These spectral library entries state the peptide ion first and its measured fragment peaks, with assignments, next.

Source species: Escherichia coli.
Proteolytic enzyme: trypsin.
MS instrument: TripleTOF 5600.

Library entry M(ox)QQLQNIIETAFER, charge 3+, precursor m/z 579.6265
86.092   79
101.068   28
120.077   22
136.062   24
175.121   36 <y1>
196.142   25
197.125   22
269.121   28
276.099   90 <b2>
294.148   33
398.196   18
404.150   50
404.183   18
417.237   17
451.221   28
454.208   18
500.228   22 <b4-NH3>
517.250   44 <b4>
522.255   39
525.903   17
587.387   13
599.314   13
605.332   18
606.287   29 <y5-NH3>
623.317   56 <y5>
645.308   22 <b5>
691.348   11
709.333   13
734.349   28 <y6-H2O>
741.320   17 <b6-H2O>
752.337   44
752.375   39 <y6>
759.360   52 <b6>
808.433   11
847.433   11 <y7-H2O>
854.424   11 <b7-H2O>
865.455   100 <y7>
900.514   13
977.563   11
Reliability: 99%

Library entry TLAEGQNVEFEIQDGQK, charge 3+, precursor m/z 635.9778
102.053   15
120.079   39 <Imm-F>
187.146   42 <a2>
201.087   15 <internal AE>
215.144   52
259.104   21
277.119   33 <internal EF>
286.177   21 <b3>
332.192   42 <y3>
415.221   24 <b4>
429.176   16 <internal EGQN>
447.220   64 <y4>
482.744   18 <y8++>
500.214   18
557.276   15 <y5-H2O>
558.243   45 <y5-NH3>
575.278   64 <y5>
582.289   17 <b6-H2O>
583.259   15
599.304   16
600.285   15
688.367   45 <y6>
696.316   26
697.325   33 <b7-NH3>
714.348   73 <b7>
728.333   15
796.402   15
800.407   16
813.374   18
813.422   27 <b8>
817.371   18
817.417   52 <y7>
942.430   27
942.481   27
964.444   36
964.474   67 <y8>
964.500   36
1075.522   30 <y9-H2O>
1093.513   100 <y9>
1192.587   20 <y10>
Reliability: 99%